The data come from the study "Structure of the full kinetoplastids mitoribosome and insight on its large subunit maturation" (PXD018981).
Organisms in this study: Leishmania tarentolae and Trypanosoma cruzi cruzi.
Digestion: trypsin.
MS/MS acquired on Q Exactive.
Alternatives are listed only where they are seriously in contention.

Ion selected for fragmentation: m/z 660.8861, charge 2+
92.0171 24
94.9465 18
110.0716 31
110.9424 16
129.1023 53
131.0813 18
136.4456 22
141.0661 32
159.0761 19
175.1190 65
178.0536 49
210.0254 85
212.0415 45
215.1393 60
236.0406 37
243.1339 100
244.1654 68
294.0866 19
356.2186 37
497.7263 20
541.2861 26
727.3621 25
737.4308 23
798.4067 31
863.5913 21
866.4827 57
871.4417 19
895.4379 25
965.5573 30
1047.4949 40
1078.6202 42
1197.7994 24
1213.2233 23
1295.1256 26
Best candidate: LELVESIRHPK (0.99)
Chemical formula: C59H101N17O17
Theoretical neutral mass: 1319.7561 Da
Precursor mass error: +1.1 ppm
Share of listed intensity explained: 41%
Bonds covered: 5 of 10
Taxon: Leishmania tarentolae
Measured neutral mass: 1319.758 Da
Order not fixed by the main ion series: L1-E2, S6-H9, P10-K11
Fragment matches:
b_2: 243.1339
y_2: 244.1654
a_2: 215.1393
y_7: 866.4827
y_1-18: 129.1023
y_9: 1078.6202
b_3: 356.2186
Imm-H: 110.0716
y_8: 965.5573
y_6: 737.4308